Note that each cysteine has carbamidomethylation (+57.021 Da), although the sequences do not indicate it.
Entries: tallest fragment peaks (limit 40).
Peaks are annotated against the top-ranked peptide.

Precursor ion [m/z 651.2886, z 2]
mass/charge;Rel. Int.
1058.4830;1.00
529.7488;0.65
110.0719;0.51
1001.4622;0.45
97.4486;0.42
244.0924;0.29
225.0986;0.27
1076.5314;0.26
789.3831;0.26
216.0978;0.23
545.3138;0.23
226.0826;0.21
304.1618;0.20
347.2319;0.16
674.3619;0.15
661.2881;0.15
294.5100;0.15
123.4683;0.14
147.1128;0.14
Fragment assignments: 147.1128 y1 | 216.0978 a2 | 226.0826 b2-H2O | 244.0924 b2 | 529.7488 y9(2+) | 545.3138 y4 | 674.3619 y5 | 789.3831 y6 | 1001.4622 y8 | 1058.4830 y9
Peptide matches:
* NEGPDDEQNRK (confidence 99%)
Elemental formula: C50H80N18O23
Backbone bonds with an ion: 6 of 10
Precursor neutral mass: 1300.563 Da
Order not shown by the fragments: N1-E2, P4-D5, Q8-R10

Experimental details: Organism(s): Mus musculus. Recorded for this sample: material: whole brain lysate immunoprecipitate; treatment: anti-Gαo IP, GDP; dose: 100 µM nucleotide; extract: gel plug in-gel tryptic digest. The protein sample was treated with trypsin for digestion. The data come from Q Exactive Plus.